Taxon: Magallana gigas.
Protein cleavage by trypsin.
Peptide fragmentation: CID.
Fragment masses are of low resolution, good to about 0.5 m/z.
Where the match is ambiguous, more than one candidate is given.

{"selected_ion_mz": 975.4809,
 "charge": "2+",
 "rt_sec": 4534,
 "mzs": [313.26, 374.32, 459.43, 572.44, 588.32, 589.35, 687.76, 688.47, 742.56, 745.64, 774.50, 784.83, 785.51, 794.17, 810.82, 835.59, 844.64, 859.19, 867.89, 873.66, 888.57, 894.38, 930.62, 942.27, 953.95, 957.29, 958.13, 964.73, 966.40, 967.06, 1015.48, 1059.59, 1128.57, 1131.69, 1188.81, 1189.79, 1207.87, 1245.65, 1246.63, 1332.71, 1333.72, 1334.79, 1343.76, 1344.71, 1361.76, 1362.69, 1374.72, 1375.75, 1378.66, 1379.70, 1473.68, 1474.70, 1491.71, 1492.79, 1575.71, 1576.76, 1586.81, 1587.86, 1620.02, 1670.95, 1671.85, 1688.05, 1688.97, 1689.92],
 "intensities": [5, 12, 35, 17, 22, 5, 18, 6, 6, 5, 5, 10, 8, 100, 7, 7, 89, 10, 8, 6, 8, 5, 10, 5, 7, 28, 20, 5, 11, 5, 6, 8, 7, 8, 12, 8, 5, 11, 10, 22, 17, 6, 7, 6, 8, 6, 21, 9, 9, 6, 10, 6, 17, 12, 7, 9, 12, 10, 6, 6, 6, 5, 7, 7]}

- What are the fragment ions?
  {"459.43": "y(4)", "572.44": "y(5)", "742.56": "y(7)", "873.66": "y(8)", "930.62": "y(9)", "1059.59": "y(10)", "1188.81": "y(11)", "1374.72": "y(13)", "687.76": "y(13)++", "745.64": "y(14)++", "1586.81": "y(15)", "794.17": "y(15)++", "844.64": "y(16)++", "1378.66": "b(13)", "1491.71": "b(14)", "1670.95": "y(16)-NH3", "835.59": "y(16)-H2O++", "1473.68": "b(14)-H2O", "966.40": "p-H2O++", "1189.79": "y(11) M+1", "1375.75": "y(13) M+1", "1379.70": "b(13) M+1", "1492.79": "b(14) M+1", "1587.86": "y(15) M+1", "1671.85": "y(16)-NH3 M+1"}

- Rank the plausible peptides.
  YVTPDGEEEGMGIIPSKK
Estimated confidence: firm, 99%

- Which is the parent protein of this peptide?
  Disks large-like protein 1 (A0A8W8IR75), residues 591 to 608 (other genes whose proteins hold it: 3).

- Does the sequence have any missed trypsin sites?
  The peptide has 1, after K17.

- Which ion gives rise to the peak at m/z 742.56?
  The identity of the m/z 742.56 peak is y(7): the last 7 residues (GIIPSKK), charge 1+.